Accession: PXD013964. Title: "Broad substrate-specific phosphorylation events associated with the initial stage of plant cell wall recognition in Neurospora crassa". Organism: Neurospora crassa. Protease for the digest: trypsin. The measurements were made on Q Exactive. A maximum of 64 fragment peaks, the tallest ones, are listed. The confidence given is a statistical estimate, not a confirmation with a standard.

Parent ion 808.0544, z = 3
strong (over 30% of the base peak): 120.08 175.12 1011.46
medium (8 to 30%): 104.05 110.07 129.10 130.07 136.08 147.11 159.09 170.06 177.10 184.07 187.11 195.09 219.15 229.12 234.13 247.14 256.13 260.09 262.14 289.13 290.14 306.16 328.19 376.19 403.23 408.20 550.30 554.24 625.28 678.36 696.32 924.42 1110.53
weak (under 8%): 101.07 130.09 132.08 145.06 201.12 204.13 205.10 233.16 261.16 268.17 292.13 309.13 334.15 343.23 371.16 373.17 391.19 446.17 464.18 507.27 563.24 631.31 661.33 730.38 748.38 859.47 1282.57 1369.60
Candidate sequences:
  WFMNSLGHEGLNNLLAAYEDK	90%
Modified residues: none | Mass error: -0.4 ppm | Intensity explained: 35% | Bond coverage: 7 of 20 | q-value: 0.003 | Protein: Inosine triphosphate pyrophosphatase (B20D17.150, Q1K4R6) | Residues: 89-109 | Precursor neutral mass: 2421.141 Da
Peak annotations: imm. F at 120.08; imm. W at 159.09; a2 at 306.16; y1-H2O at 129.10; y2 at 262.14; y6 at 696.32; imm. H at 110.07; imm. Y at 136.08; y1 at 147.11; imm. M at 104.05; y4 at 554.24; y5 at 625.28; b2 at 334.15; y3-H2O at 373.17; y1-NH3 at 130.09; y3 at 391.19; b12-NH3 at 1369.60